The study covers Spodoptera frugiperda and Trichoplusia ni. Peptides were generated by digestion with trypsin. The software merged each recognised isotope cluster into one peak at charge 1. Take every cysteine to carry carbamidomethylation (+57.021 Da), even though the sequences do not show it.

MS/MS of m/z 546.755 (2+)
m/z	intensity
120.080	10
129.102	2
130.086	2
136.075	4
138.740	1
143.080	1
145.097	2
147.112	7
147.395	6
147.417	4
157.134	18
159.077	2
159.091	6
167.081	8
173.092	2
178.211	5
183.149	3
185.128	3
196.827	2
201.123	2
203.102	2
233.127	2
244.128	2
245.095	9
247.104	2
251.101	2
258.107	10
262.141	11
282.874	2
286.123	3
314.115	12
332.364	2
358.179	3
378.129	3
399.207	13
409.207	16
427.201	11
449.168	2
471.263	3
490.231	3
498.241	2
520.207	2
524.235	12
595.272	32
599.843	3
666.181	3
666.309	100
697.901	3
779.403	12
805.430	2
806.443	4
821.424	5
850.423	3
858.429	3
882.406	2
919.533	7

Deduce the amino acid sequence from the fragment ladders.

For precursor m/z 546.755 and charge 2+: neutral mass 1091.495 Da.

y-ion series, C-terminus onward, starting at 19.018 (water plus a proton):
y1 147.112: +128.094 = K
y2 262.141: +115.029 = D
y3 409.207: +147.066 = F
y4 524.235: +115.028 = D
y5 595.272: +71.037 = A
y6 666.309: +71.037 = A
y7 779.403: +113.094 = L/I
y8 850.423: +71.020 = A
Taking the last y ion from MH+ leaves 242.08 = an unresolved gap

b-ion ladder, read starting at the N-terminus, from a single proton (1.007):
b? 314.115: +313.108 = an unresolved gap
b? 427.201: +113.086 = L/I
b? 498.241: +71.040 = A

So far the sequence reads [242.08]ALAADFDK, with masses in place of the unread parts. Leu and Ile weigh the same, so both are written L.

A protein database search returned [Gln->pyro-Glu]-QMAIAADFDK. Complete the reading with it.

Gap 242.08 -> [Gln->pyro-Glu]-QM (242.073)
Peptide mass: 1091.496 Da (calculated).

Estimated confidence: 99%
Fragment annotation: 120.08 imm. F, 129.10 y1-H2O, 130.09 y1-NH3, 143.08 int(AA), 147.11 y1, 157.13 int(AI-CO), 185.13 int(AI), 244.13 y2-H2O, 258.11 int(AAD), 262.14 y2, 286.12 a3, 314.12 b3, 378.13 int(DFD), 399.21 a4, 409.21 y3, 427.20 b4, 449.17 int(ADFD), 498.24 b5, 524.24 y4, 595.27 y5, 666.31 y6, 779.40 y7, 850.42 y8